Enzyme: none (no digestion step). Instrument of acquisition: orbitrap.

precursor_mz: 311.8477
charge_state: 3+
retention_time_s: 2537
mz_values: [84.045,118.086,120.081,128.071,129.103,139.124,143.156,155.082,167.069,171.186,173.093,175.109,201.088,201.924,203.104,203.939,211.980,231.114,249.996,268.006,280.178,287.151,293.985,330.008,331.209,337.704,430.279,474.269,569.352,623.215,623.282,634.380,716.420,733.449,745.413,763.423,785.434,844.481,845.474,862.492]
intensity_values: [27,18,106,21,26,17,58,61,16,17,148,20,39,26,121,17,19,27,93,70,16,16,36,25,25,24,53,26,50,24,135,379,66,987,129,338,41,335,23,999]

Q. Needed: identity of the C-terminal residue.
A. It is valine (V).

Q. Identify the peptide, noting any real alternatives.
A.
* AEFRVRGV [firm]

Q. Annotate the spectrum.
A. y1 = 118.086; y2 = 175.109; y3 = 331.209; y4 = 430.279; y6 = 733.449; y7 = 862.492; b2 = 201.088; y5-NH3 = 569.352; y6-NH3 = 716.420; y7-H2O = 844.481; a2 = 173.093; imm. E-H2O = 84.045; imm. F = 120.081

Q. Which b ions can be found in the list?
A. b2.

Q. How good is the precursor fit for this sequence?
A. The m/z should be 311.8470 in theory, so the error is +2.2 ppm.

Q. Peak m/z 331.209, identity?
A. The peak at m/z 331.209 belongs to y3, i.e. the last 3 residues (RGV), charge 1+.

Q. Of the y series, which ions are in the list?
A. y1, y2, y3, y4, y6 and y7.